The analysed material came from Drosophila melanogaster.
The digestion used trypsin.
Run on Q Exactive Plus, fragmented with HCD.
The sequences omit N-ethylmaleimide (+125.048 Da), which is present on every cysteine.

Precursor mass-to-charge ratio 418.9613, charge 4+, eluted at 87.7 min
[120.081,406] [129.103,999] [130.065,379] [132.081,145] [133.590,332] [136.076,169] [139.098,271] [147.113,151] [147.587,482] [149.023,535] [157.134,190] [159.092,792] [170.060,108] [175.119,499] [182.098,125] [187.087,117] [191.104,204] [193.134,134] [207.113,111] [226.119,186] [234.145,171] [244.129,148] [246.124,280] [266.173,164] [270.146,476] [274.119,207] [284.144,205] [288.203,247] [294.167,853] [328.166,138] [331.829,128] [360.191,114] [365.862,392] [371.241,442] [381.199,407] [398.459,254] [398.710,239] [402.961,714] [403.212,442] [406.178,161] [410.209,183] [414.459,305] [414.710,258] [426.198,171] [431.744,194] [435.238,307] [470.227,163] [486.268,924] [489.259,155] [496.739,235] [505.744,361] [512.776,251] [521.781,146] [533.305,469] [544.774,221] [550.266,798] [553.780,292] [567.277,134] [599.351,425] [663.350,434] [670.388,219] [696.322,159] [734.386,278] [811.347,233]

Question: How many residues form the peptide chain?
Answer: A total of 13 residues.

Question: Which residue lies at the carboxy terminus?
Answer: It is arginine (R).

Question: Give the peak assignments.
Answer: y1 +R at 175.119; y2 +L at 288.203; y3 +M[Oxidation] at 435.238; y4 +D at 550.266; y5 +I at 663.350; y6 +A at 734.386; y7++ +K at 431.744; y8++ +D at 489.259; y9++ +E at 553.780; b2 +RH at 294.167; b2++ at 147.587; b3 +S at 381.199; b3++ at 191.104; b4 +W at 567.277; b4++ at 284.144; b5 +E at 696.322; b6 +D at 811.347; b6++ at 406.178; b7++ +K at 470.227; b8++ +A at 505.744; y3-CH4SO at 371.241; y4-CH4SO at 486.268; y5-CH4SO at 599.351; y6-CH4SO at 670.388; y9-CH4SO++ at 521.781; y9-H2O++ at 544.774; b3-H2O++ at 182.098; b8-H2O++ at 496.739; a2 at 266.173; prec-CH4SO++++ at 402.961; prec-H2O++++ at 414.459; internal DK at 244.129; internal SW-CO at 246.124; internal SW at 274.119; imm. W at 159.092; prec-CH4SO++++ isotope at 403.212; prec-H2O++++ isotope at 414.710

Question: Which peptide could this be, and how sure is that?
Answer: RHSWEDKAIDM[Oxidation]LR
Confidence in the match: 99%

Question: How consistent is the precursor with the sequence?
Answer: Error in ppm: +0.6 (calculated m/z 418.9611).

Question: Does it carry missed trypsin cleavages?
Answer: Count: 2. Location: after R1 and K7.